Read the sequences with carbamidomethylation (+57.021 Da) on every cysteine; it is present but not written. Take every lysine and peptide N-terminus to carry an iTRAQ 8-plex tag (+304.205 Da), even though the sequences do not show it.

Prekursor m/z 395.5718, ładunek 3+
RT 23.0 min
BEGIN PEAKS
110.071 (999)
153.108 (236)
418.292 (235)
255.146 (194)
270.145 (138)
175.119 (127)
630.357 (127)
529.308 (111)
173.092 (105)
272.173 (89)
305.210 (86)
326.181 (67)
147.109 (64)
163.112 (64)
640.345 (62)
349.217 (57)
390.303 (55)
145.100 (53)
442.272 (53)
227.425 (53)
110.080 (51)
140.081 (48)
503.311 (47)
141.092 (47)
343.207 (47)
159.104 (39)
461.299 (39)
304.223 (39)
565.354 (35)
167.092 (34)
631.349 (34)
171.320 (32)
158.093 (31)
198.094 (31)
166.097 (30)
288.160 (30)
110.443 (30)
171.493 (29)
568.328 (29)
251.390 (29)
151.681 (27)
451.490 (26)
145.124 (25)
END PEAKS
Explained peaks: [(110.071, "imm H"), (418.292, "b_1"), (255.146, "y_2-NH3"), (175.119, "y_1"), (630.357, "y_6"), (529.308, "y_5"), (272.173, "y_2"), (305.210, "tag ion"), (326.181, "y_3-NH3"), (390.303, "a_1"), (442.272, "y_4"), (343.207, "y_3"), (158.093, "y_1-NH3")]
Top hit: IHTSVAPR
Probability: 99%
PTMs: only the fixed ones | Theoretical neutral mass: 1183.6980 Da | Share of listed intensity explained: 59% | Measured neutral mass: 1183.694 Da

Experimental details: The sample was taken from Capra hircus. The study compares ovarian protein abundance between prepubertal and pubertal goats of an indigenous breed to find proteins linked to puberty onset. Left ovaries from three prepubertal and three pubertal goats were labelled with iTRAQ, pooled and analysed together by LC-MS/MS. Sample details: strain: Anhui white goat; material: ovary; itraq mix: prepubertal and pubertal ovaries. Peptides were produced with trypsin as the protease. Which instrument? Q Exactive HF.